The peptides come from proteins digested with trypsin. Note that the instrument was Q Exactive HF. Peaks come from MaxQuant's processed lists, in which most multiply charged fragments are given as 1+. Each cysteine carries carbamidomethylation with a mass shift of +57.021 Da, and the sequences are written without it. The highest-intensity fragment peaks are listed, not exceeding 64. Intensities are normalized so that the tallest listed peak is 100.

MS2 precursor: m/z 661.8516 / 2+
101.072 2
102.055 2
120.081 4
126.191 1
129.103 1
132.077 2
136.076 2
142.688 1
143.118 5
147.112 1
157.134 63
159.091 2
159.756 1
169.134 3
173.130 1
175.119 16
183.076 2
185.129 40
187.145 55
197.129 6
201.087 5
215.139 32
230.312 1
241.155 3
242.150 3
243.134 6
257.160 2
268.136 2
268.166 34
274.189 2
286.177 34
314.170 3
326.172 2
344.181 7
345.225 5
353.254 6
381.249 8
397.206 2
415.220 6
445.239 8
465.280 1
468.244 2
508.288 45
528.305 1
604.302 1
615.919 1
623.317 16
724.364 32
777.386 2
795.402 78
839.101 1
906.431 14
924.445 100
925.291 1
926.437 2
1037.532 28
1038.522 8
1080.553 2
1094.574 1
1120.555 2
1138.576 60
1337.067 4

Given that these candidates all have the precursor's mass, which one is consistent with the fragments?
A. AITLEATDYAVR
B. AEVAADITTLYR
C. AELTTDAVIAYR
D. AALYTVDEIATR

Option A. The number of matched b and y ions is 13 for A, 2 for B, 4 for C and 1 for D.

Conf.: confident, 99%
Fragment annotation:
  924.445 y(8)
  795.402 y(7)
  157.134 a(2)
  1138.576 y(10)
  187.145 int(IT-CO)
  508.288 y(4)
  185.129 b(2)
  286.177 b(3)
  268.166 b(3)-H2O
  215.139 int(IT)
  724.364 y(6)
  1037.532 y(9)
  623.317 y(5)
  175.119 y(1)
  906.431 y(8)-H2O
  381.249 b(4)-H2O
  344.181 int(TLE)
  415.220 int(TLEA)
  243.134 int(LE)
  197.129 int(IT-H2O)
  345.225 y(3)
  201.087 int(EA)
  314.170 int(LEA)
  136.076 Y immonium
  274.189 y(2)
  326.172 int(TLE-H2O)
  777.386 y(7)-H2O
  257.160 y(2)-NH3
  102.055 E immonium
  183.076 int(EA-H2O)
  528.305 b(5)